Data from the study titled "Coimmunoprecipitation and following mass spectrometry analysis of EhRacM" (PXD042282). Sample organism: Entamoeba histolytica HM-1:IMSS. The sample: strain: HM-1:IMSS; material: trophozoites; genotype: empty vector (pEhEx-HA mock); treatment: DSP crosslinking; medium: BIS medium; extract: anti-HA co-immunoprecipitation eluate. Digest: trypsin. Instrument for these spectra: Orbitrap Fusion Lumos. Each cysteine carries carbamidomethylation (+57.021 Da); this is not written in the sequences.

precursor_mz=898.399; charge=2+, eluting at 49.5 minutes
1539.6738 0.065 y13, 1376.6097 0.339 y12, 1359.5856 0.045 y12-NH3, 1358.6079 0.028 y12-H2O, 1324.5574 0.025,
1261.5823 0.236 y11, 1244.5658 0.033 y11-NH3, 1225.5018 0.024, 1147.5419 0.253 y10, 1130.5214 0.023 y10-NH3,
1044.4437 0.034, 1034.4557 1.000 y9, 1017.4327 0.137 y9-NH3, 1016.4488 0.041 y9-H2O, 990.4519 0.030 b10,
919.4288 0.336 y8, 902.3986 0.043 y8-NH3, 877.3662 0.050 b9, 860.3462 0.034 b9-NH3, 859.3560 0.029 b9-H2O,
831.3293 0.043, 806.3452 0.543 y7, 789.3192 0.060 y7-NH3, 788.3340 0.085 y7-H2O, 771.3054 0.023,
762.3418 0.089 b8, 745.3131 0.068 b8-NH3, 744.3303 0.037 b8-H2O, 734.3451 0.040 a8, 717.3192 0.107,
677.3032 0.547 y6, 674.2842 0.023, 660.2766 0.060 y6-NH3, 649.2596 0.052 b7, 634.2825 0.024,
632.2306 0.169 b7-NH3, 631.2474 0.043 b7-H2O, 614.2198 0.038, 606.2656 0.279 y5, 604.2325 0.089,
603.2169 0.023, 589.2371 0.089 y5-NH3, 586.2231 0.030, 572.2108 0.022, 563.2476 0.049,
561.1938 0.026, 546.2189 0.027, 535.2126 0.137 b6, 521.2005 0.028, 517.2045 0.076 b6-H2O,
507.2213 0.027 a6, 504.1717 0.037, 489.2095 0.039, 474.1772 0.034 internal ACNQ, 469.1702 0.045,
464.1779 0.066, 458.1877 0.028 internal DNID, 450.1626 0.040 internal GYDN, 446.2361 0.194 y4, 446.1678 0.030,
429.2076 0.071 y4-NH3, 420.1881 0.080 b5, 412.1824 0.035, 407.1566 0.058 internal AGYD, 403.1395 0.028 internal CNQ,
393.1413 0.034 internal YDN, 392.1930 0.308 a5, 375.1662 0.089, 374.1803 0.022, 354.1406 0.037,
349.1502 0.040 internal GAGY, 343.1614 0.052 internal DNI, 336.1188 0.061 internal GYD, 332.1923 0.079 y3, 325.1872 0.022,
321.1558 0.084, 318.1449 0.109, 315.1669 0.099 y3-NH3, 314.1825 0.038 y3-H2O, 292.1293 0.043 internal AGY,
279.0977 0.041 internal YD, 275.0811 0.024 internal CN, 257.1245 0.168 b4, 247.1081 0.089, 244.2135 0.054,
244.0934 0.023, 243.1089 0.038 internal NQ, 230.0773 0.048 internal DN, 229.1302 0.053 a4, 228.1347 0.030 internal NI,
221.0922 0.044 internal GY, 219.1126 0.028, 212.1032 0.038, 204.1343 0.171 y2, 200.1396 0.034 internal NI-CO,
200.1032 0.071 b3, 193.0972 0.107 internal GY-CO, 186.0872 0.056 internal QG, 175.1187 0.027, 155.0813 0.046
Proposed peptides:
  AGAGYDNIDIEACNQGK (99%)
Modified residues: only the fixed ones
Monoisotopic mass: 1794.7843 Da
Observed mass: 1794.783 Da
Stretches of unproven order: A1-A3, G16-K17